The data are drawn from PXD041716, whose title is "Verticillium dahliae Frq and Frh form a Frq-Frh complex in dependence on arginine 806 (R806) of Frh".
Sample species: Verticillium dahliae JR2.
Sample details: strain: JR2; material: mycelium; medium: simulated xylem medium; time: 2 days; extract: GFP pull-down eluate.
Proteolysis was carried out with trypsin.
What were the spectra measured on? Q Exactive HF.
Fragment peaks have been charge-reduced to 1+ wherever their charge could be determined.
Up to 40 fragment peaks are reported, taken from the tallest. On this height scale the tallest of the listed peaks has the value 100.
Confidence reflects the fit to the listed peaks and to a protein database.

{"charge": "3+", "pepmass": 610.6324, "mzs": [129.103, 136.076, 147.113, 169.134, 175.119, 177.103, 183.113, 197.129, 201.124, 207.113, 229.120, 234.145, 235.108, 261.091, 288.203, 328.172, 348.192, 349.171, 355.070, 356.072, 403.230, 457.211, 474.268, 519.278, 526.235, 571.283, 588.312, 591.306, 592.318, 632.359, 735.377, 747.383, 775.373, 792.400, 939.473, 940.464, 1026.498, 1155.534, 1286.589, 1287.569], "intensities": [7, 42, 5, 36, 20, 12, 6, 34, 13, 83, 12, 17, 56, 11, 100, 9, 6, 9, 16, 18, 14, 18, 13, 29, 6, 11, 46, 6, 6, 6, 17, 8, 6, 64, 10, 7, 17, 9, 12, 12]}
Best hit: AYLPVMESFGFNADLR
Match probability: 99%
Elemental formula: C84H124N20O24S | Theoretical neutral mass: 1828.8818 Da | Precursor error: -3.5 ppm | Share of listed intensity explained: 79% | Protein's organism: Verticillium dahliae | Precursor neutral mass: 1828.875 Da | Residues the ladder does not order: A1-Y2, P4-V5
Identified fragments: {"y1": 175.119, "y2": 288.203, "y3": 403.230, "y4": 474.268, "y5": 588.312, "y6": 735.377, "y7": 792.400, "y8": 939.473, "y9": 1026.498, "y10": 1155.534, "y11": 1286.589, "b2": 235.108, "b3": 348.192, "y5-NH3": 571.283, "y7-NH3": 775.373, "a2": 207.113, "internal PV-CO": 169.134, "internal PV": 197.129, "internal DL-CO": 201.124, "internal DL": 229.120, "internal ME": 261.091, "internal PVM": 328.172, "internal PVME": 457.211, "imm(Y)": 136.076}